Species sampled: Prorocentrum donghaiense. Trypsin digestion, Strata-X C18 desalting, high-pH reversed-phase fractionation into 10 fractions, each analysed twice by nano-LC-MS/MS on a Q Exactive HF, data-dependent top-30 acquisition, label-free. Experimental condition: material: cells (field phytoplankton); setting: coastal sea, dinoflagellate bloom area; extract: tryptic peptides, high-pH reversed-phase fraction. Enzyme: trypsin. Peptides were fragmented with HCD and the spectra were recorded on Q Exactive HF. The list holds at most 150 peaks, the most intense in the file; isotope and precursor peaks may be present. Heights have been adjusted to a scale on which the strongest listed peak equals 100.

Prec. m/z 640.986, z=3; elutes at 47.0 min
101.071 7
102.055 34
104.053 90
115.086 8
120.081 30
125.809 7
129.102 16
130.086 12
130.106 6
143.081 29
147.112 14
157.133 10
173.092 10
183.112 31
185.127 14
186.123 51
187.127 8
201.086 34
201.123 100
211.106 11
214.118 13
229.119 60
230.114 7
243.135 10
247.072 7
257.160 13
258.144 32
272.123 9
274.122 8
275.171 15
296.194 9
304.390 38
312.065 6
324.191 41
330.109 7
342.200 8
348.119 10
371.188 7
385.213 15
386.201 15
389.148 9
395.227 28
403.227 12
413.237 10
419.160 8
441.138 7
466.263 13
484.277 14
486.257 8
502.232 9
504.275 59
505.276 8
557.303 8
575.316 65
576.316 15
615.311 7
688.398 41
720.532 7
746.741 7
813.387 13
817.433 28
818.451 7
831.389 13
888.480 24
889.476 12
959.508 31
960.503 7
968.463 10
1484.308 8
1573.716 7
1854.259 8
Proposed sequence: EVIAAMDTMAAELATQQK
Match confidence: 99%
Monoisotopic mass: 1919.9332 Da; Bond coverage: 15 of 17; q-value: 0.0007; Protein: NADP-dependent oxidoreductase domain-containing protein (PCOR1329_LOCUS298, A0ABN9P765)
Fragment matches:
* 201.12 = a(2)
* 104.05 = imm M
* 575.32 = y(5)
* 229.12 = b(2)
* 504.28 = y(4)
* 324.19 = b(3)-18
* 688.40 = y(6)
* 201.09 = int. AE
* 102.06 = a(1)
* 258.14 = y(2)-17
* 959.51 = y(9)
* 143.08 = int. AA
* 817.43 = y(7)
* 395.23 = b(4)-18
* 888.48 = y(8)
* 129.10 = y(1)-18
* 576.32 = y(5) isotope
* 275.17 = y(2)
* 386.20 = y(3)-17
* 484.28 = b(5)
* 147.11 = y(1)
* 185.13 = int. IA
* 257.16 = y(2)-18
* 813.39 = b(8)-18
* 466.26 = b(5)-18
* 831.39 = b(8)
* 889.48 = y(8) isotope
* 403.23 = y(3)
* 130.09 = y(1)-17
* 211.11 = b(2)-18
* 173.09 = int. AT
* 243.14 = int. EL
* 157.13 = int. IA-28
* 413.24 = b(4)
* 348.12 = int. MDT
* 272.12 = int. AAE
* 389.15 = int. AAMD
* 342.20 = b(3)
* 557.30 = y(5)-18
* 274.12 = int. AAM
* 486.26 = y(4)-18
* 419.16 = int. AMDT
* 505.28 = y(4) isotope
* 115.09 = int. AA-28
* 101.07 = imm Q
* 247.07 = int. MD
* 960.50 = y(9) isotope
* 615.31 = b(6)
* 330.11 = int. MDT-18
* 230.11 = int. TQ